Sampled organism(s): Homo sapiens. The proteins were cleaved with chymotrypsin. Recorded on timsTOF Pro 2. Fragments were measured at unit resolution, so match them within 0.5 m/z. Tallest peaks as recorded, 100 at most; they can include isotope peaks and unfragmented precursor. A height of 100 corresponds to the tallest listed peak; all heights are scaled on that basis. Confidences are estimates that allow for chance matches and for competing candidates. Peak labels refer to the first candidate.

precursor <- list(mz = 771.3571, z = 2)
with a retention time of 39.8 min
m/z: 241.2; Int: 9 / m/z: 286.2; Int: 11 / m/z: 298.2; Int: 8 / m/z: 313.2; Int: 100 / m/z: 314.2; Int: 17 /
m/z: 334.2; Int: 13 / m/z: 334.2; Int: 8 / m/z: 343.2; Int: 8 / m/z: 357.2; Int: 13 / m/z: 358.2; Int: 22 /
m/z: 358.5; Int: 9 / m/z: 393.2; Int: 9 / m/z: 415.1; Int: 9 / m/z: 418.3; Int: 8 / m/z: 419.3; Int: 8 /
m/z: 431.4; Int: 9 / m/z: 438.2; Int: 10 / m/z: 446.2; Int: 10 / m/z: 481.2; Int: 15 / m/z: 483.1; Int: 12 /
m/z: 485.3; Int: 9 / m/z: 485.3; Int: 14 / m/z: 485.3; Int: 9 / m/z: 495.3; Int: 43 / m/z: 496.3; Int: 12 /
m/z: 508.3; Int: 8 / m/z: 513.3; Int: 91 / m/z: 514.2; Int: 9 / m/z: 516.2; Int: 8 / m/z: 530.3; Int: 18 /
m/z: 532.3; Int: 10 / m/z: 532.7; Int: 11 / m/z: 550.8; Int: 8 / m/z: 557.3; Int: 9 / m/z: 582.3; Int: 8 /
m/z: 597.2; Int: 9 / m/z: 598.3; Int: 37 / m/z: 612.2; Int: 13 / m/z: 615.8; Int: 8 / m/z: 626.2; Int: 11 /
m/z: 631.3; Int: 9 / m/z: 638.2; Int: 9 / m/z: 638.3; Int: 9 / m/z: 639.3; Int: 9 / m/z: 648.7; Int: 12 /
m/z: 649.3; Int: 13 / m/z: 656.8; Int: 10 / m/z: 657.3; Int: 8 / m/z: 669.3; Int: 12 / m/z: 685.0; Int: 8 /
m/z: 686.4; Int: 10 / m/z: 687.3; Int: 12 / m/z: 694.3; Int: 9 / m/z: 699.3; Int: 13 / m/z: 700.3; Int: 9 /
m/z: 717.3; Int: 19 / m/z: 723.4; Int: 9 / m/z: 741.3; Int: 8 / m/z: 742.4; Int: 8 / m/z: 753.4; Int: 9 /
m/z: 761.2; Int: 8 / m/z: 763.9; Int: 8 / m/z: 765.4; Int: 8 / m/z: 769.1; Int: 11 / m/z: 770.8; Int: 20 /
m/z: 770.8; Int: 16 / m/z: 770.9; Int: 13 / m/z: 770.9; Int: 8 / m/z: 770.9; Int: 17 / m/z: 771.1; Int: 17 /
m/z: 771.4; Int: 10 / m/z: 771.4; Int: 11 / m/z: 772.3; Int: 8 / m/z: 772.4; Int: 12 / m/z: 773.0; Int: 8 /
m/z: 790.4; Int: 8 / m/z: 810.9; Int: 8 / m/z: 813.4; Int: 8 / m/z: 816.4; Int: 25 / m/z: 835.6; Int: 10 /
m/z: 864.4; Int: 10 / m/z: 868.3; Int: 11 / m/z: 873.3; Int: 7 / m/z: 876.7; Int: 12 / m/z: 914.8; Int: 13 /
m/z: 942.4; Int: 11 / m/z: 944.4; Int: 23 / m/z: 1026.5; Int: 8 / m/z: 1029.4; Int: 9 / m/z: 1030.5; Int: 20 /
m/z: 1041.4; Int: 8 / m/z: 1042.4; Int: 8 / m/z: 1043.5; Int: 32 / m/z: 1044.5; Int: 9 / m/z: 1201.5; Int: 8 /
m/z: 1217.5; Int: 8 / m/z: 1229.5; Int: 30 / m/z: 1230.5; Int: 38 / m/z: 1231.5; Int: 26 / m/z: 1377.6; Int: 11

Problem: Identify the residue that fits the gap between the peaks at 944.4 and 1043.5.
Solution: Observed 99.1, residue mass 99.1, matched to valine (V).

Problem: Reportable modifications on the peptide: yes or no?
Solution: No, there is none to report.

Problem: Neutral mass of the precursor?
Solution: The value is 1540.700 Da, the product of (m/z − 1.00728) and 2.

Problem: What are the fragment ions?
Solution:
313.2: y2
598.3: y5
942.4: y8
1029.4: y9
357.2: b4
513.3: b6
816.4: b9
944.4: b10
1043.5: b11
1229.5: b13
481.2: y4-H2O
495.3: b6-H2O
582.3: b7-H2O
1026.5: b11-NH3
485.3: a6
496.3: b6-H2O+i
514.2: b6+i
1044.5: b11+i

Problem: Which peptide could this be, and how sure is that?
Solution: GLGEGVSTDQVGEFF
Conf.: 99%

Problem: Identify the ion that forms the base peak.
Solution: m/z 313.2 is y2: the last 2 residues (FF), charge 1+.

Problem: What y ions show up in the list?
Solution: y2, y5, y8 and y9.

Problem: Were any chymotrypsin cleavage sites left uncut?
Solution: Yes, 2: after L2 and F14.

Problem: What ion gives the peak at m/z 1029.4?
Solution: mz=1029.4; ion=y9; description=the last 9 residues (STDQVGEFF), charge 1+